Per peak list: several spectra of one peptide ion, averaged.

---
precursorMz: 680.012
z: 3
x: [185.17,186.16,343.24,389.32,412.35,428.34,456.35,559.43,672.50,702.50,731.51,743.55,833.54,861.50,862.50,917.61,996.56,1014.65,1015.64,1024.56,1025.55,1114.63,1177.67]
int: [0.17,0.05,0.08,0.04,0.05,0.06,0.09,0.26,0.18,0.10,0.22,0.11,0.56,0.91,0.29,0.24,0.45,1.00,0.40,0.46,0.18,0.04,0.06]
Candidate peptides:
  RLGMGTNMYPSSALLGQNK	strong
Chemical formula: C86H144N26O27S2; Order not shown by the fragments: R1-M8, L15-G16, Q17-K19
Fragment assignments:
389.32 y3
428.34 y4-18
559.43 y5
672.50 y6
702.50 a7
731.51 b14-18^2
743.55 y7
833.54 a8
861.50 b8
862.50 b8 isotope
917.61 y9
1014.65 y10
1015.64 y10 isotope
1024.56 b9
1025.55 b9 isotope
1177.67 y11

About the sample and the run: Origin (species): Zea mays. Frag. method: HCD. Fragment masses are of low resolution, good to about 0.5 m/z.